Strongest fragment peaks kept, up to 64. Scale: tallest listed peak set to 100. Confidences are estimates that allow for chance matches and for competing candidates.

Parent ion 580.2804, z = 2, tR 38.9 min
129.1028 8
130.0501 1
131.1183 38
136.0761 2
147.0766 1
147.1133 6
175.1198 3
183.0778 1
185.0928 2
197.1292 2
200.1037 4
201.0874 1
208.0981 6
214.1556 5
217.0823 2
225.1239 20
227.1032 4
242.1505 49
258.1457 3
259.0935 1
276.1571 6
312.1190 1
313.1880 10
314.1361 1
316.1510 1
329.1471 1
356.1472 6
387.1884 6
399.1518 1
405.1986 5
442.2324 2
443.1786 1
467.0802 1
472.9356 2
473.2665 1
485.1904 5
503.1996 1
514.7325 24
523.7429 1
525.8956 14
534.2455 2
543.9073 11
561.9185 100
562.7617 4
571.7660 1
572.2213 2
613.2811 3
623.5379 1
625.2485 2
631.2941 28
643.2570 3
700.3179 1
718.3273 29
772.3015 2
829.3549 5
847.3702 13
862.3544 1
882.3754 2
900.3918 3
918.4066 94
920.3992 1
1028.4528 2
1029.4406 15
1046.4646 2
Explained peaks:
- y1-H2O, 129.10
- y1, 147.11
- int AE-H2O, 183.08
- int SP, 185.09
- int QA, 200.10
- int AE, 201.09
- a2, 214.16
- int ES, 217.08
- b2-NH3, 225.12
- int PE, 227.10
- b2, 242.15
- y2-H2O, 258.15
- int EE, 259.09
- y2, 276.16
- b3, 313.19
- int ESP, 314.14
- y5^2, 316.15
- int QAE, 329.15
- int PEE, 356.15
- y3-H2O, 387.19
- y3, 405.20
- b4, 442.23
- int ESPE, 443.18
- int PEEE, 485.19
- y9-H2O^2, 514.73
- y4, 534.25
- p-NH3^2, 571.77
- y5-H2O, 613.28
- y5, 631.29
- y6-H2O, 700.32
- y6, 718.33
- y7-H2O, 829.35
- y7, 847.37
- y8-H2O, 900.39
- y8, 918.41
- y9-H2O, 1028.45
- y9-NH3, 1029.44
- y9, 1046.46
Candidate: LQAESPEEEK
Chance of being right: 0.99
PTMs: none
Share of listed intensity explained: 64%
From protein: Kinesin-like protein KIF21B (KIF21B, O75037)
Protein positions: 964-973

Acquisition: The sample comes from Homo sapiens. The sample: material: colorectal tissue, microdissected cells (FFPE); clinical group: adenoma. The proteins had been digested by trypsin. The technique used to fragment the peptides was HCD.